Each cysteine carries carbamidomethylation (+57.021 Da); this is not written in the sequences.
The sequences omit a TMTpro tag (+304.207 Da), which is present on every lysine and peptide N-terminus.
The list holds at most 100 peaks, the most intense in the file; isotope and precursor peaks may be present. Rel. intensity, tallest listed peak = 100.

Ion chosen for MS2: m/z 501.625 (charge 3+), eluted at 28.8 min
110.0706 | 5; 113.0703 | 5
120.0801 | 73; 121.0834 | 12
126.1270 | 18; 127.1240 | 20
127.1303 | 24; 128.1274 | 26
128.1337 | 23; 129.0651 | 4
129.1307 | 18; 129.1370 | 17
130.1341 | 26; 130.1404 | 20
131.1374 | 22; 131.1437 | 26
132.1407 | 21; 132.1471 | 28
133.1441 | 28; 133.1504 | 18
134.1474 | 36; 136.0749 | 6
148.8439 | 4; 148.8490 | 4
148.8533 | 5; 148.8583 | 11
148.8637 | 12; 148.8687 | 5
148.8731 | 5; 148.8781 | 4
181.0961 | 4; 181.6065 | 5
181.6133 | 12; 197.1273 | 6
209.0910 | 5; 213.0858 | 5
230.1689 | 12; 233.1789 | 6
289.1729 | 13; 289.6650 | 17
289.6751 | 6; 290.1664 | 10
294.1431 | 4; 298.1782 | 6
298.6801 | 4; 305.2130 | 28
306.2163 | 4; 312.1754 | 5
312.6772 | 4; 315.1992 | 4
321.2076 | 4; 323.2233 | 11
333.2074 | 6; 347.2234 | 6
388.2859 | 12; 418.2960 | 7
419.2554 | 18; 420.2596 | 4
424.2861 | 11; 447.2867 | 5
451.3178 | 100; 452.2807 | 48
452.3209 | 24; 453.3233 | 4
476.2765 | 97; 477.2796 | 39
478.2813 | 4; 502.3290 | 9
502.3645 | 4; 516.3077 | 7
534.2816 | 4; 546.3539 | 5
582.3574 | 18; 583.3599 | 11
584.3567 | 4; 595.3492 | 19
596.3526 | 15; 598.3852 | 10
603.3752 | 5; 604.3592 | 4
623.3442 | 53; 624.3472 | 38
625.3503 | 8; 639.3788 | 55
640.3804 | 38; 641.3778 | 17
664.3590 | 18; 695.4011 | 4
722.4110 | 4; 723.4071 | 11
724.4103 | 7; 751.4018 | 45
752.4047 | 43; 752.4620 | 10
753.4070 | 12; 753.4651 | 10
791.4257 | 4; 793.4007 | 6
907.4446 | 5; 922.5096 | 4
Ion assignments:
* 451.3178 = y1 +K
* 582.3574 = y2 +M
* 639.3788 = y3 +G
* 752.4620 = y4 +I
* 419.2554 = b1 +N
* 476.2765 = b2 +G
* 623.3442 = b3 +F
* 751.4018 = b4 +Q
* 595.3492 = a3
* 723.4071 = a4
* 120.0801 = F immonium
* 305.2130 = whole tag
* 126.1270 = reporter
* 127.1240 = reporter
* 127.1303 = reporter
* 128.1274 = reporter
* 128.1337 = reporter
* 129.1307 = reporter
* 129.1370 = reporter
* 130.1341 = reporter
* 130.1404 = reporter
* 131.1374 = reporter
* 131.1437 = reporter
* 132.1407 = reporter
* 132.1471 = reporter
* 133.1441 = reporter
* 133.1504 = reporter
* 134.1474 = reporter
* 121.0834 = F immonium isotope
* 306.2163 = whole tag isotope
* 420.2596 = b1 isotope
* 452.3209 = y1 isotope
* 453.3233 = y1 2nd isotope
* 477.2796 = b2 isotope
* 478.2813 = b2 2nd isotope
* 583.3599 = y2 isotope
* 596.3526 = a3 isotope
* 624.3472 = b3 isotope
* 625.3503 = b3 2nd isotope
* 640.3804 = y3 isotope
* 641.3778 = y3 2nd isotope
* 724.4103 = a4 isotope
* 752.4047 = b4 isotope
* 753.4070 = b4 2nd isotope
Likeliest peptide: NGFQIGMK, confident
Mods: only the fixed ones
Molecular formula: C55[13C]14H113N13[15N]4O17S
Theoretical neutral mass: 1501.8572 Da
Share of listed intensity explained: 74%
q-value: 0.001
Residues whose order the peaks leave open: none

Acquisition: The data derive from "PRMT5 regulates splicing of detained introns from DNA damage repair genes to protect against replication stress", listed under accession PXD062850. Species of origin: Homo sapiens. Urea lysis, reduction and alkylation, chloroform-methanol precipitation, LysC/trypsin digestion, TMT labelling, basic pH reversed-phase fractionation (96 concatenated to 24, 12 analysed), LC-MS/MS on Orbitrap Eclipse. Conditions of this sample: material: Merkel cell carcinoma cells. Cleaved with trypsin. Fragment spectra were generated by HCD and measured on Orbitrap Eclipse.